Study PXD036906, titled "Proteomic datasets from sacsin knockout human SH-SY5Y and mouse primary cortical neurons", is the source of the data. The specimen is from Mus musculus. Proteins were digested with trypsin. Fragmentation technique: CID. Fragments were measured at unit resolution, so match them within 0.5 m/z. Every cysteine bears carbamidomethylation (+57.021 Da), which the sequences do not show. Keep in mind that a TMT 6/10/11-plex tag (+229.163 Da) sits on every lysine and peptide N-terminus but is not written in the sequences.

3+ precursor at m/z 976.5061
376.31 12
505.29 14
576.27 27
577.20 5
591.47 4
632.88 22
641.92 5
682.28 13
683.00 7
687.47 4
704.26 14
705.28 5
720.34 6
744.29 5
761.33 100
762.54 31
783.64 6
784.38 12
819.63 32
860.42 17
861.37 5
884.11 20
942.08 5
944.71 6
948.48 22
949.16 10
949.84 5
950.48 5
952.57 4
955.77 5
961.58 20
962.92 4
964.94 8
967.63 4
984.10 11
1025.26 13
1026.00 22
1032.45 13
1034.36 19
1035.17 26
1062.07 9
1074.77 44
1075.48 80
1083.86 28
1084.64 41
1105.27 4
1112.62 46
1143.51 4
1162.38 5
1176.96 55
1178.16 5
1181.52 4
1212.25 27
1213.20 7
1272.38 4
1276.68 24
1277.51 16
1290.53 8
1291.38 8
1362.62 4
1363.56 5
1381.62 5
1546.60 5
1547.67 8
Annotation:
y(1)	376.31
y(2)	505.29
y(3)	576.27
y(4)	704.26
y(5)	761.33
y(6)	860.42
y(7)	961.58
y(8)	1032.45
y(10)	1290.53
y(13)	1546.60
b(9)	1181.52
b(9)^2+	591.47
b(10)^2+	641.92
b(11)	1381.62
b(12)^2+	720.34
b(13)^2+	784.38
b(14)^2+	819.63
b(15)^2+	884.11
b(16)^2+	948.48
b(17)^2+	984.10
b(18)^2+	1034.36
b(19)^2+	1083.86
b(20)^2+	1112.62
b(21)^2+	1176.96
b(22)^2+	1212.25
b(23)^2+	1276.68
y(5)-NH3	744.29
y(9)-H2O	1143.51
y(17)-H2O^2+	964.94
b(11)-H2O	1363.56
b(19)-H2O^2+ or b(19)-NH3^2+	1075.48
y(3) 13C	577.20
y(4) 13C	705.28
y(6) 13C	861.37
y(10) 13C	1291.38
Peptide matches:
1. VTVDHAEEATVGQAEEATVGQAEK 0.99
Modified residues: only the fixed ones
Intensity explained: 67%
Cleavages seen: 15 of 23
Protein's organism: Mus musculus